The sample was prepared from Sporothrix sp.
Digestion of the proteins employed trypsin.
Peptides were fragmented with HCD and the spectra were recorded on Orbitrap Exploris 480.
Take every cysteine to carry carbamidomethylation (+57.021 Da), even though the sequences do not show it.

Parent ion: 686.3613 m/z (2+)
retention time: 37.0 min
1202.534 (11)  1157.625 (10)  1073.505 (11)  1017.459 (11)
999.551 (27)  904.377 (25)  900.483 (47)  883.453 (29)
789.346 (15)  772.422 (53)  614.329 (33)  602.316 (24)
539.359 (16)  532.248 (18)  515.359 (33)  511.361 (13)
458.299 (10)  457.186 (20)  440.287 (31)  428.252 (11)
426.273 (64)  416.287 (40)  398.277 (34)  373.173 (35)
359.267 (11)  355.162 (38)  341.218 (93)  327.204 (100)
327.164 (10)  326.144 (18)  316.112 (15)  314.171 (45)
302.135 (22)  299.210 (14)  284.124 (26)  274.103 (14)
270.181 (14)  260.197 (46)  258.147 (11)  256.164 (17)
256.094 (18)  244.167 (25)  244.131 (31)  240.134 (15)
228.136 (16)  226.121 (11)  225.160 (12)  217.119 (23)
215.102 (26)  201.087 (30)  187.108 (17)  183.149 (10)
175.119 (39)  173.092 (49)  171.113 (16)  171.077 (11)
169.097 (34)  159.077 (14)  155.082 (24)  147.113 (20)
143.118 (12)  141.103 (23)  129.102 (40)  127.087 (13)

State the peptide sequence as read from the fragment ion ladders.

Neutral mass 1370.708 Da (precursor m/z 686.3613, 2+).

y series | from C-terminus | start H2O + H+ (19.018):
y1 147.113: +128.095 = K
y2 244.167: +97.054 = P
y3 341.218: +97.051 = P
y4 428.252: +87.034 = S
y6 602.316: +174.064 = perhaps S + S
y8 772.422: +170.106 = a mass that would fit A + V, or G + L/I
y9 900.483: +128.061 = Q
y10 999.551: +99.068 = V
y12 1157.625: +158.074 = a mass that would fit A + S, or G + T
What remains between the final y ion and the whole peptide (MH+)? 214.09 = a mass that would fit D + V

b series | from N-terminus | start H+ (1.007):
b2 215.102: +214.095 = a mass that would fit D + V
b3 302.135: +87.033 = S
b4 373.173: +71.038 = A

The steps fix [214.095 Da]SAVQ[170.106 Da][174.064 Da]SPPK, where a mass stands for residues that they leave open.

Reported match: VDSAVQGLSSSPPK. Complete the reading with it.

214.095 Da is VD, whose residues add up to 214.095.
170.106 Da is GL, whose residues add up to 170.106.
174.064 Da is SS, whose residues add up to 174.064.
Peptide mass: 1370.704 Da (calculated).

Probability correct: 0.99
Identified fragments: 129.10: y1-H2O; 147.11: y1; 187.11: a2; 215.10: b2; 240.13: internal SAV-H2O; 244.17: y2; 256.09: internal DSA-H2O; 258.15: internal SAV; 274.10: internal DSA; 284.12: b3-H2O; 302.14: b3; 341.22: y3; 355.16: b4-H2O; 373.17: b4; 428.25: y4; 602.32: y6; 772.42: y8; 883.45: y9-NH3; 900.48: y9; 999.55: y10; 1157.63: y12